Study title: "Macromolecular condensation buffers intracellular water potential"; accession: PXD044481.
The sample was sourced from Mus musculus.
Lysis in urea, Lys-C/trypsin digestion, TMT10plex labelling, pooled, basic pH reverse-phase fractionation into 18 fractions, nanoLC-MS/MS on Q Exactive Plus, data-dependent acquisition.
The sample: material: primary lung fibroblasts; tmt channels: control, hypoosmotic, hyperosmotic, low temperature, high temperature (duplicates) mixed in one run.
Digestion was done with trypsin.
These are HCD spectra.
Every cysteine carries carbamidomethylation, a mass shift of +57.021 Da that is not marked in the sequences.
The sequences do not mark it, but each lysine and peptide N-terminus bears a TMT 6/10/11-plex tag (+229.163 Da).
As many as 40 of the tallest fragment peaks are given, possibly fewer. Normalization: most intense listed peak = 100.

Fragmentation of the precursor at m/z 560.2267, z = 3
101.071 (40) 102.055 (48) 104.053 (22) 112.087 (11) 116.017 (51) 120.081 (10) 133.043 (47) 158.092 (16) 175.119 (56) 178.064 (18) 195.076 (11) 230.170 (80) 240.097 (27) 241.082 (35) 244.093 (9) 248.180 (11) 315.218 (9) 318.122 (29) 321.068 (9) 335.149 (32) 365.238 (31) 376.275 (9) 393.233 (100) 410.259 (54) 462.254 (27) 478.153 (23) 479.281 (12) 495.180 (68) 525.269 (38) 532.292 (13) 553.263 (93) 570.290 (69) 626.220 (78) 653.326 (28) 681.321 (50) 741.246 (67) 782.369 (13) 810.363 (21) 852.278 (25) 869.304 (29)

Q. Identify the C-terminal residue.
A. Arginine, symbol R.

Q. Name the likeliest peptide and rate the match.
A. YCQEQDMCCR (almost certain, 99%)

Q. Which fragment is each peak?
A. 101.071 (imm. Q), 102.055 (imm. E), 104.053 (imm. M), 112.087 (imm. R-NH3), 133.043 (imm. C(cam)), 158.092 (y(1)-NH3), 175.119 (y(1)), 230.170 (intact tag), 244.093 (QD internal), 318.122 (y(2)-NH3), 321.068 (CC internal), 335.149 (y(2)), 365.238 (a(1)), 393.233 (b(1)), 478.153 (y(3)-NH3), 495.180 (y(3)), 525.269 (a(2)), 553.263 (b(2)), 626.220 (y(4)), 653.326 (a(3)), 681.321 (b(3)), 741.246 (y(5)), 782.369 (a(4)), 810.363 (b(4)), 852.278 (y(6)-NH3), 869.304 (y(6))

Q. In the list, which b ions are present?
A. b1, b2, b3 and b4.